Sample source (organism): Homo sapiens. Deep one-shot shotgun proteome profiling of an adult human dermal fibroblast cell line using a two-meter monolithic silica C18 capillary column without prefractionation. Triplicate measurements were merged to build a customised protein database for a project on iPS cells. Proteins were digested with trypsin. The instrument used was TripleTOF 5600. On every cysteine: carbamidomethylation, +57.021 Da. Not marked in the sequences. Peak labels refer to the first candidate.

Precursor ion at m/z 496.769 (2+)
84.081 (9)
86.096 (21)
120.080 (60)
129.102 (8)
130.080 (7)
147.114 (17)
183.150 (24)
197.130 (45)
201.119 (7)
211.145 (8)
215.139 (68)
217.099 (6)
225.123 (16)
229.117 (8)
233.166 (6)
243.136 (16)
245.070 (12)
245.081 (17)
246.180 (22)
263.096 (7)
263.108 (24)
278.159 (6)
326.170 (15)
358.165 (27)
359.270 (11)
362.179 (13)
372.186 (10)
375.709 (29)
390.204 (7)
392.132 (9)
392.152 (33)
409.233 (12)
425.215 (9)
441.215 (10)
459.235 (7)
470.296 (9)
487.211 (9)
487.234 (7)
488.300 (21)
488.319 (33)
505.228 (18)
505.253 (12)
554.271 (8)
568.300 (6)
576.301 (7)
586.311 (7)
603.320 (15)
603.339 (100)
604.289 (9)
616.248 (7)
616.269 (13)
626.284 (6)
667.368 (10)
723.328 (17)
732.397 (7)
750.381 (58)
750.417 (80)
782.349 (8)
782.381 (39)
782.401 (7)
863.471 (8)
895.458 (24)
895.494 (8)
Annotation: y1 +K 147.114, y2 +V 246.180, y3 +L 359.270, y4 +E 488.300, y5 +D 603.339, y6 +F 750.417, y6(2+) 375.709, y7 +L 863.471, b2 +EL 243.136, b3 +F 390.204, b4 +D 505.228, y1-18 129.102, y4-18 470.296, y5-17 586.311, y6-18 732.397, b2-18 225.123, b3-18 372.186, b4-18 487.211, b5-18 616.269, a2 215.139, int(DE) 245.081, int(DEL) 358.165, K-17 immonium 84.081, L/I immonium 86.096, F immonium 120.080
Proposed peptides:
1. ELFDELVK [99%]
Theoretical neutral mass: 991.5226 Da | Intensity explained: 53% | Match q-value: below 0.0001 | Protein match: Adenosine kinase (ADK, P55263) | Residues: 64-71 | Organism: Homo sapiens | Residues whose order the peaks leave open: none